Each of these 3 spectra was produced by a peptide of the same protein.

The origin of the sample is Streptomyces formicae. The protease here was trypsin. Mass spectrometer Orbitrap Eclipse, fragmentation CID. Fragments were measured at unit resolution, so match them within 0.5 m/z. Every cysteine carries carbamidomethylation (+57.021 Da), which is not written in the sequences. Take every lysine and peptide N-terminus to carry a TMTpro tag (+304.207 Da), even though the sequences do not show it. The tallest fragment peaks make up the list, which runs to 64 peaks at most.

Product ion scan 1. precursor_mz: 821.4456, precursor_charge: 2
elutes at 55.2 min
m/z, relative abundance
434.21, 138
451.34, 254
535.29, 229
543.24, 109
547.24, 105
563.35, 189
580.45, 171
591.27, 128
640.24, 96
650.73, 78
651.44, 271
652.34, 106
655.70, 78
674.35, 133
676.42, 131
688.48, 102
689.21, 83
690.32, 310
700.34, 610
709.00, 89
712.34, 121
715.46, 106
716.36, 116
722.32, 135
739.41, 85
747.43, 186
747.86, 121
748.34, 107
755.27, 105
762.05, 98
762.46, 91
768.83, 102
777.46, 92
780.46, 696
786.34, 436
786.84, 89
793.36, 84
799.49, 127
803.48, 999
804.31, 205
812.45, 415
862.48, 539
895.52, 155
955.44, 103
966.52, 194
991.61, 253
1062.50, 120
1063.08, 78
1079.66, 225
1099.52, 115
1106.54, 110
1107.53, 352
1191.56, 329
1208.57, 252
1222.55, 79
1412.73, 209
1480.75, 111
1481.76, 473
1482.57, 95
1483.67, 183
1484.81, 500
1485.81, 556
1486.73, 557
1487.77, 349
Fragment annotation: [(780.46, "y4"), (862.48, "b5"), (812.45, "parent-H2O 2+"), (1191.56, "b8"), (651.44, "y3"), (451.34, "y1"), (991.61, "b6"), (1208.57, "y8"), (535.29, "a2"), (1079.66, "y7"), (966.52, "y6"), (563.35, "b2"), (747.43, "b4"), (580.45, "y2"), (895.52, "y5"), (434.21, "b1"), (676.42, "b3"), (1062.50, "b7"), (652.34, "y3 M+1"), (762.46, "y4-H2O")]
Proposed peptide: EELADEAEK (firm)

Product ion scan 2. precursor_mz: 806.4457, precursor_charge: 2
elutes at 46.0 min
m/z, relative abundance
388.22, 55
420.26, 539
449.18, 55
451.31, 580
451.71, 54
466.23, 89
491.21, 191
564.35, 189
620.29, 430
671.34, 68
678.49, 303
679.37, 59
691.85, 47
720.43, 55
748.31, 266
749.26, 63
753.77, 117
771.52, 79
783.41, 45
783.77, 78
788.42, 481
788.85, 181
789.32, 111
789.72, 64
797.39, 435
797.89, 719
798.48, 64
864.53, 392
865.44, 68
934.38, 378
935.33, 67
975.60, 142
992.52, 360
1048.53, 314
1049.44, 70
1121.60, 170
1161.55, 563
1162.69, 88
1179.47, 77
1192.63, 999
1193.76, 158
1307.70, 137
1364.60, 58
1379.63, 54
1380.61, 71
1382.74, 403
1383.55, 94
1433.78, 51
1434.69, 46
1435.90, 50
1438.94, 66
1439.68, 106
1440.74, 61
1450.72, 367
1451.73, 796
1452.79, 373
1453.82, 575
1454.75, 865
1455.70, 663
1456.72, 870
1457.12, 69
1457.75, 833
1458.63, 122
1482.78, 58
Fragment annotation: [(1192.63, "y8"), (797.89, "parent-H2O 2+"), (451.31, "y1"), (1161.55, "b8"), (420.26, "b1"), (620.29, "b3"), (864.53, "y5"), (934.38, "b6"), (992.52, "y6"), (1048.53, "b7"), (678.49, "y3"), (748.31, "b4"), (491.21, "b2"), (564.35, "y2"), (1121.60, "y7"), (1193.76, "y8 M+1"), (975.60, "y6-NH3"), (1162.69, "b8 M+1"), (1049.44, "b7 M+1"), (865.44, "y5 M+1"), (935.33, "b6 M+1"), (749.26, "b4 M+1"), (679.37, "y3 M+1"), (720.43, "a4")]
Proposed peptide: DAEQGENLK (firm)

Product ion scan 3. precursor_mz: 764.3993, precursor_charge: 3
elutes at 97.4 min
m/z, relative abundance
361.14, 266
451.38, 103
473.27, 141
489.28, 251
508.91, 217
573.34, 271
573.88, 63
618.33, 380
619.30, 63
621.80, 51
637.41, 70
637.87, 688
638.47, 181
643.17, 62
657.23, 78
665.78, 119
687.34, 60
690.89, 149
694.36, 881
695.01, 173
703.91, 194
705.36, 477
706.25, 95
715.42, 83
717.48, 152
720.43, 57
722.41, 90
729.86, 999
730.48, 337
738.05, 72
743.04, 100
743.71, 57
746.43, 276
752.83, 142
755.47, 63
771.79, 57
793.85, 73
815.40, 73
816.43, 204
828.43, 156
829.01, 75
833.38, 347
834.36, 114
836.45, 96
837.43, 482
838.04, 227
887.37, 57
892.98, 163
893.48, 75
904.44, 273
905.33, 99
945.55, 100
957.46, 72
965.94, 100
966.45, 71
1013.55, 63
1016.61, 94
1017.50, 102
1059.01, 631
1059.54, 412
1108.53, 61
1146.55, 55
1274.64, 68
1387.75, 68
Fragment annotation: [(729.86, "b11 2+"), (694.36, "b10 2+"), (637.87, "b9 2+"), (1059.01, "b16 2+"), (837.43, "y14 2+ or b13 2+"), (705.36, "y5"), (618.33, "y4"), (833.38, "y6"), (904.44, "y7"), (573.34, "b8 2+"), (361.14, "y2"), (489.28, "y3"), (816.43, "b5"), (638.47, "y10 2+"), (892.98, "b14-H2O 2+"), (828.43, "b13-H2O 2+ or y14-H2O 2+"), (717.48, "b4"), (473.27, "b6 2+"), (834.36, "y6 M+1"), (1017.50, "y8"), (965.94, "b15 2+"), (945.55, "b6"), (905.33, "y7 M+1"), (706.25, "y5 M+1"), (1016.61, "b7"), (793.85, "b12 2+"), (815.40, "y6-H2O"), (1387.75, "b10"), (1274.64, "b9"), (619.30, "y4 M+1"), (687.34, "y5-H2O"), (887.37, "y7-NH3"), (1146.55, "y9")]
Proposed peptide: EALVVEAEELAQSEQWR (firm)

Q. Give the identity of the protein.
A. ATPase involved in DNA repair (KY5_1296, A0A291Q4B5).

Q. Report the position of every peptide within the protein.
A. EALVVEAEELAQSEQWR (127-143), DAEQGENLK (270-278), EELADEAEK (281-289).

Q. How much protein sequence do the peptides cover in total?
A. Of 410 residues, they cover 35 (9%).